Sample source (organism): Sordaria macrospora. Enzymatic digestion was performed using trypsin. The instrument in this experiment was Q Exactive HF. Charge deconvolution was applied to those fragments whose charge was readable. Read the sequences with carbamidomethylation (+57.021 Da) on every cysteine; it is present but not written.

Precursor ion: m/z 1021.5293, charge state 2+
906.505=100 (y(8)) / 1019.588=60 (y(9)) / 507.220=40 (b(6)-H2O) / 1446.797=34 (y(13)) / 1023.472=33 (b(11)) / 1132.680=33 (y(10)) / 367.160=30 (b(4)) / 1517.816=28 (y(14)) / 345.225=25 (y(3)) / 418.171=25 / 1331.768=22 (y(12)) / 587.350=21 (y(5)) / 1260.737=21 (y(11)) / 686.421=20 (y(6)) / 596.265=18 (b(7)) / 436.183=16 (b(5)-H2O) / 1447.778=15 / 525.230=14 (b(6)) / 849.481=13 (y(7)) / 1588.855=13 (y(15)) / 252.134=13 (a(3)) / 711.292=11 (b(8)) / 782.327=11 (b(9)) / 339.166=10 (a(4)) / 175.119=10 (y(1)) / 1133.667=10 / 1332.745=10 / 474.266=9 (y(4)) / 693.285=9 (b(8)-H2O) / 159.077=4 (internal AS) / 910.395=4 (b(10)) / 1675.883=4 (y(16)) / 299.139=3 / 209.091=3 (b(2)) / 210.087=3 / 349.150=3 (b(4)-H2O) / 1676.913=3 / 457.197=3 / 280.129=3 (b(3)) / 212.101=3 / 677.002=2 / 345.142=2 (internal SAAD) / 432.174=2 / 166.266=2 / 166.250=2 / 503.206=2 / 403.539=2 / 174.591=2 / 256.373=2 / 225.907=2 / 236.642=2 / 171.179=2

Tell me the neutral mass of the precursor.
Take the m/z, subtract 1.00728, multiply what remains by 2, and you get 2041.044 Da.

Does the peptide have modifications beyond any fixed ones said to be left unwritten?
Yes, the peptide carries cyclisation to pyroglutamate on the N-terminus.

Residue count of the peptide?
Its length is 20 residues.

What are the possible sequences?
[-17.0265]-QPASSAADAQLLGYVLEGIR - 0.99

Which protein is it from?
Linoleate diol synthase (SMACR_09193, A0A8S9A3N1), residues 969 to 988.

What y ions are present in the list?
y1, y3, y4, y5, y6, y7, y8, y9, y10, y11, y12, y13, y14, y15 and y16.

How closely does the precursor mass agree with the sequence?
m/z (calc) = 1021.5313; error = -1.9 ppm.